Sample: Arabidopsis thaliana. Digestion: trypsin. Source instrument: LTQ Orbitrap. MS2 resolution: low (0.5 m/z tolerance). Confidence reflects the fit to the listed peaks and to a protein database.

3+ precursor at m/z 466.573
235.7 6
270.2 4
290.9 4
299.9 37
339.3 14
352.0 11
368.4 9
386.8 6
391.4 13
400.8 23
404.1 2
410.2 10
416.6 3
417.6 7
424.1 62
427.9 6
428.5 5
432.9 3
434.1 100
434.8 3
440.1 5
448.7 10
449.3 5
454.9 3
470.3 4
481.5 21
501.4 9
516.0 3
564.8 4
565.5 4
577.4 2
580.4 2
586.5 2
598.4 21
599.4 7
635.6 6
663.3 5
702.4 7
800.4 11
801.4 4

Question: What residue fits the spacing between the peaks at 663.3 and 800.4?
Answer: With a residue mass of 137.1, histidine (H) matches the gap of 137.1.

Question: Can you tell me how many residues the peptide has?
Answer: A total of 11 residues.

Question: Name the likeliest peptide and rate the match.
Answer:
1) RLS[Phospho]PEHPPTRK [firm]

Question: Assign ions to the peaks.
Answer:
  270.2 b2
  299.9 y5++
  339.3 b3-H3PO4
  352.0 b6-H3PO4++
  368.4 y6++
  424.1 y7-H2O++
  432.9 y7++
  434.1 prec-H3PO4+++
  448.7 b8-H3PO4++
  481.5 y8++
  501.4 y4
  516.0 y9-H3PO4++
  564.8 y9++
  577.4 b10-H3PO4++
  598.4 y5
  599.4 y5 isotope
  663.3 b5
  702.4 b6-H3PO4
  800.4 b6
  801.4 b6 isotope

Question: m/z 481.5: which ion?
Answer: Identity of m/z 481.5: y8++ - the last 8 residues (PEHPPTRK), charge 2+.

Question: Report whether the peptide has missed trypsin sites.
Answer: 2 skipped, after R1 and R10.